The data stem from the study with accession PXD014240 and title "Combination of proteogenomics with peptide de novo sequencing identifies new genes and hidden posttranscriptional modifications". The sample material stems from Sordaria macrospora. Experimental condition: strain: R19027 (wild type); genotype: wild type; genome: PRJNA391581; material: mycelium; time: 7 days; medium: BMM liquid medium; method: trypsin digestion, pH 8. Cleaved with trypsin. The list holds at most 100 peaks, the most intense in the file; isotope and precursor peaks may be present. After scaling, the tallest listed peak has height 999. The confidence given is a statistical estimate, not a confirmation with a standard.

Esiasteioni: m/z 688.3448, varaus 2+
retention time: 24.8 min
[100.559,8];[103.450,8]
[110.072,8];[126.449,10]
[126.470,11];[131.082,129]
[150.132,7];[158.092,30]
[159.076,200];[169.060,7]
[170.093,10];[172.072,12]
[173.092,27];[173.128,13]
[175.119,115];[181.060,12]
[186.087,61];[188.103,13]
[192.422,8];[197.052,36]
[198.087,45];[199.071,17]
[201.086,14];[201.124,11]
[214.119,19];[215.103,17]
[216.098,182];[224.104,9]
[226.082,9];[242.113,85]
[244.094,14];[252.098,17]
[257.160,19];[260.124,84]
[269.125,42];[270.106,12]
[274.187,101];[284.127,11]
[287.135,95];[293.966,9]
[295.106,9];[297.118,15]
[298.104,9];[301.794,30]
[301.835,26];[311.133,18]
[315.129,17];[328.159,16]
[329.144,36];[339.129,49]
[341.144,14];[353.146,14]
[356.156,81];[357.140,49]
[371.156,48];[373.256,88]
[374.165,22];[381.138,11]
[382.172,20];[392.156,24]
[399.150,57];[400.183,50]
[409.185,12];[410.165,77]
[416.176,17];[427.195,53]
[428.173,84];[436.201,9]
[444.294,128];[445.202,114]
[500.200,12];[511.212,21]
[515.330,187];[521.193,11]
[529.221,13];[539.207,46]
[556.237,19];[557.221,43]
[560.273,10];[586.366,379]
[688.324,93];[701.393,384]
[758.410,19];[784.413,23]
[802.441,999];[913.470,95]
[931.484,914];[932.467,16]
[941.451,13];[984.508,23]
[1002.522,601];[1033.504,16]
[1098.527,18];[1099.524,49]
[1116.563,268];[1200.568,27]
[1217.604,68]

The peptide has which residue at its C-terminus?
R = arginine.

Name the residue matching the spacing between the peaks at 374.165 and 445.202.
The gap is 71.037, which matches alanine (A), residue mass 71.037.

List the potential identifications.
SATNAETDAAAVVR, probability 99%

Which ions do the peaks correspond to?
175.119 = y1; 274.187 = y2; 373.256 = y3; 444.294 = y4; 515.330 = y5; 586.366 = y6; 701.393 = y7; 802.441 = y8; 931.484 = y9; 1002.522 = y10; 1116.563 = y11; 1217.604 = y12; 159.076 = b2; 260.124 = b3; 374.165 = b4; 445.202 = b5; 158.092 = y1-NH3; 257.160 = y2-NH3; 913.470 = y9-H2O; 984.508 = y10-H2O; 242.113 = b3-H2O; 356.156 = b4-H2O; 357.140 = b4-NH3; 427.195 = b5-H2O; 428.173 = b5-NH3; 556.237 = b6-H2O; 557.221 = b6-NH3; 131.082 = a2; 173.092 = int(AT); 186.087 = int(NA); 188.103 = int(TN-CO); 198.087 = int(TN-H2O); 201.086 = int(AE); 214.119 = int(AAA); 216.098 = int(TN); 269.125 = int(ATN-H2O); 287.135 = int(ATN); 297.118 = int(NAE-H2O); 315.129 = int(NAE); 329.144 = int(DAAA); 416.176 = int(TNAE)

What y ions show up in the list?
y1, y2, y3, y4, y5, y6, y7, y8, y9, y10, y11 and y12.

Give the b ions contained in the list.
b2, b3, b4 and b5.